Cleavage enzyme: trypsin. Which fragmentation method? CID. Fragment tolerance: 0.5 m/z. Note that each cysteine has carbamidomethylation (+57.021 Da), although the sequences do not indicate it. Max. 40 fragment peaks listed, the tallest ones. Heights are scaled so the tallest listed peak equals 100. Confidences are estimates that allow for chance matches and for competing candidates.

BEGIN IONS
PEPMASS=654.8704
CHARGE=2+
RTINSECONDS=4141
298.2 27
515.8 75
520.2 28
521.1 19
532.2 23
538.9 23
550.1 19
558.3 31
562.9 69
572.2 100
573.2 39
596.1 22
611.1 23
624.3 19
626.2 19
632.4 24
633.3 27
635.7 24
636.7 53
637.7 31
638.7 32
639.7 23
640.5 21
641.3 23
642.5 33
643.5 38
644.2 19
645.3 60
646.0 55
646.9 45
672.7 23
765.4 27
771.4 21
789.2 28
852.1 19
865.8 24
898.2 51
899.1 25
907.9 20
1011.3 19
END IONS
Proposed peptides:
- LALLPHGSPSGLF | almost certain, 99%
PTMs: none
Elemental formula: C62H97N15O16
Theoretical neutral mass: 1307.7238 Da
Share of listed intensity explained: 39%
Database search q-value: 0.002
Neutral mass: 1307.726 Da
Cleavage: one end was not made by the enzyme
Ion assignments: [(298.2, "b3"), (515.8, "b11 2+"), (520.2, "y5"), (562.9, "y11 2+"), (572.2, "b12 2+"), (645.3, "b6"), (771.4, "b8-H2O"), (789.2, "b8"), (898.2, "y9"), (899.1, "y9 iso1"), (1011.3, "y10")]